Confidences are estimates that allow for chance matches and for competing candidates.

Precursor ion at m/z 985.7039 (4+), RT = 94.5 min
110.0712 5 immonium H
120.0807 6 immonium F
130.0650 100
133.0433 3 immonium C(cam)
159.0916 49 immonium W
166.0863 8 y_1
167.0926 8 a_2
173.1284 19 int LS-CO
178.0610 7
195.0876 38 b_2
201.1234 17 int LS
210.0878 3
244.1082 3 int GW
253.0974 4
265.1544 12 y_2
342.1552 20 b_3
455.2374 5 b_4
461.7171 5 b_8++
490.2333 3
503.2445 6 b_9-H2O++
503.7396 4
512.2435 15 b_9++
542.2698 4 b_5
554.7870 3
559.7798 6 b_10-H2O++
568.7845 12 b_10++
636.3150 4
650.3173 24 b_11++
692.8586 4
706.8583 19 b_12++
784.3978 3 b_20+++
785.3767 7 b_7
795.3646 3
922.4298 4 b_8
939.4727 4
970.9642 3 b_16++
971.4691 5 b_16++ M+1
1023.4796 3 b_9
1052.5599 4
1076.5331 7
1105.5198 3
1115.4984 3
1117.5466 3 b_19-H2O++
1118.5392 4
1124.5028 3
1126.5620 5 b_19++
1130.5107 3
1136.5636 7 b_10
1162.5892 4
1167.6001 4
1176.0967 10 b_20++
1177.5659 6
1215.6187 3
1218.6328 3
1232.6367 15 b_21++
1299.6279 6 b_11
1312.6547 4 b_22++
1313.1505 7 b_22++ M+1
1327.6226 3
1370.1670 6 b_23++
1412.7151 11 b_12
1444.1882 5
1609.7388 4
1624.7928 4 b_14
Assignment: GHFLSGWHTIYLPDC(cam)RPLTVLC(cam)DM(ox)DTDGGGWTVF, probability 70%; GHFLSGWHTIYLPDC(cam)RPLTVLC(cam)DMDTDGGGW(ox)TVF, probability 30%
The doubt is over which residue is modified.
Protein match: Ficolin-2 (FCN2, Q15485)

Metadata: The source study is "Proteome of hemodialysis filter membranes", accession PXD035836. The biological source of the sample is Homo sapiens. Sample details: material: hemodialysis membrane eluate; clinical group: end stage renal disease; treatment: hemodialysis; extract: chaotropic buffer elution; time: day 9; method: Orbitrap Exploris 480 with FAIMS. Proteins were subjected to digestion with trypsin. The peptide ions were fragmented by HCD.